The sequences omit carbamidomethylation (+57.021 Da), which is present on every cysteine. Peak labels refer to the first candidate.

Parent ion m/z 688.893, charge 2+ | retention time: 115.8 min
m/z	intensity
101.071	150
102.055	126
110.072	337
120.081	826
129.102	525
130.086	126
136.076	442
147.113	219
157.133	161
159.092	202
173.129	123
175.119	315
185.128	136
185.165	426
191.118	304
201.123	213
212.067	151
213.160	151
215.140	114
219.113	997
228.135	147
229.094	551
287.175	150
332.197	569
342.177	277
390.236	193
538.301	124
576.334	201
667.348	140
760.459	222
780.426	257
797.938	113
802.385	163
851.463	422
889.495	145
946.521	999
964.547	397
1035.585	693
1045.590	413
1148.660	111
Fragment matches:
mz,ion
147.113,y1 +K
390.236,y4 +AAT
576.334,y6 +SV
760.459,y8 +AL
889.495,y9 +E
946.521,y10 +G
1045.590,y11 +V
219.113,b2 +FA
332.197,b3 +L
129.102,y1-18
130.086,y1-17
191.118,a2
157.133,AL-28 internal
173.129,LS-28 internal
185.128,AL internal
185.165,LV-28 internal
201.123,LS internal
213.160,LV internal
102.055,immonium E
120.081,immonium F
Peptide: FALVGEALSVAATK - confident, 99%
Intensity explained: 57%
Cleavages seen: 8 of 13
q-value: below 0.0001
Organism: Mus musculus
Precursor neutral mass: 1375.771 Da
Residues the ladder does not order: F1-A2, A7-L8, S9-V10, A11-T13

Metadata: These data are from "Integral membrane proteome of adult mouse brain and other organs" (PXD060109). The material is from Mus musculus. The sample: genotype: wild type; material: forebrain; extract: integral membrane fraction (carbonate-extracted); time: adult. The proteins had been digested by trypsin.